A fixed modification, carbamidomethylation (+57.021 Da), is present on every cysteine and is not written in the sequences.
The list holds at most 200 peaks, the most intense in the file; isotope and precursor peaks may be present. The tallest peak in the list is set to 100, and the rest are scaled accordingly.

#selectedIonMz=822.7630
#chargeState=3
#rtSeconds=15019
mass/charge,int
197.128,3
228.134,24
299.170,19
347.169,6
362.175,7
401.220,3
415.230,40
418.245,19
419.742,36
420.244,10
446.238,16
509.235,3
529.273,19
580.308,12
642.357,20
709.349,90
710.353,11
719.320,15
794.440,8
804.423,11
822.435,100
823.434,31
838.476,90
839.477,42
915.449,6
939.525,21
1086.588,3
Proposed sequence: AGVAYPSYLEDLTFTPVINPNGK [0.90]
Modified residues: none
Precursor error: +7.8 ppm
Backbone bonds with an ion: 8 of 22
Measured neutral mass: 2465.267 Da
Order not shown by the fragments: A1-V3, Y5-T13, P16-V17, P20-K23
Peak assignments: 197.128 [internal PV], 228.134 [b3], 299.170 [b4], 415.230 [y4], 419.742 [y8++], 420.244 [y8++ M+1], 529.273 [y5], 642.357 [y6], 838.476 [y8], 839.477 [y8 M+1], 939.525 [y9], 1086.588 [y10]

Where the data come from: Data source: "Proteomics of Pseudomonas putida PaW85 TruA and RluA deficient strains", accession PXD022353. Source species: Pseudomonas putida KT2440. For digestion, trypsin was used. Mass spectrometer used: LTQ Orbitrap XL.